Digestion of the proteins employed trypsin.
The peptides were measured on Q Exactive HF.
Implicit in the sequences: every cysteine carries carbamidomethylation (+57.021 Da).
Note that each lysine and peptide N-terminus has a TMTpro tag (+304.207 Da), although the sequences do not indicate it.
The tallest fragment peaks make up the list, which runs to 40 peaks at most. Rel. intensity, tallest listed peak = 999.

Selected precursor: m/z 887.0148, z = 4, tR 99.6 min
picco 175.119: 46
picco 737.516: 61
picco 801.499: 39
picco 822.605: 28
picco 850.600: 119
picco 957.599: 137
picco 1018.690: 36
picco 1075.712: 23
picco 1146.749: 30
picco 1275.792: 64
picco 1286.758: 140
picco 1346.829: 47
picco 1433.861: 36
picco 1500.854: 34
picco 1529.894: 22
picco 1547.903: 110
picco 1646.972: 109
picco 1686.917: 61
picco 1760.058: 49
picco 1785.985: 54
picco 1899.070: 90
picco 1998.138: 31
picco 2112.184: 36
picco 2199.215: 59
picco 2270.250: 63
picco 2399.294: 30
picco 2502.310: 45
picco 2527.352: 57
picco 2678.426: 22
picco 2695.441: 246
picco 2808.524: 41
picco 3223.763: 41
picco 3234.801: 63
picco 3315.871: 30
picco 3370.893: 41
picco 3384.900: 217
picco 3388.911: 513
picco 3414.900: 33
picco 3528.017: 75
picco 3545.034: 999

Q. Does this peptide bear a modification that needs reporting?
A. The answer is no.

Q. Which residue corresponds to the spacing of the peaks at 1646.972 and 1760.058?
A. Measured gap 113.086 versus residue mass 113.084: a match to leucine or isoleucine (L/I).

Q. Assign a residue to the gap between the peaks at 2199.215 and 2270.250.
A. Between the peaks lies a gap of 71.035, matching alanine (A), for which the residue mass is 71.037.

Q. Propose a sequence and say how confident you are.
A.
1. KIPAGAEASNVLVGEVDTLDRPIVAFVR 99%

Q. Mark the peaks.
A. 175.119 y1 | 737.516 b1 | 801.499 y7 | 822.605 a2 | 850.600 b2 | 957.599 y8 | 1018.690 b4 | 1075.712 b5 | 1146.749 b6 | 1275.792 b7 | 1286.758 y11 | 1346.829 b8 | 1433.861 b9 | 1500.854 y13 | 1529.894 b10-H2O | 1547.903 b10 | 1646.972 b11 | 1686.917 y15 | 1760.058 b12 | 1785.985 y16 | 1899.070 y17 | 1998.138 y18 | 2112.184 y19 | 2199.215 y20 | 2270.250 y21 | 2399.294 y22 | 2527.352 y24 | 2678.426 y26-NH3 | 2695.441 y26 | 2808.524 y27 | 3545.034 precursor

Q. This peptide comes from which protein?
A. Electroneutral sodium bicarbonate exchanger 1 (Slc4a8, Q6RVG2), residues 293 to 320.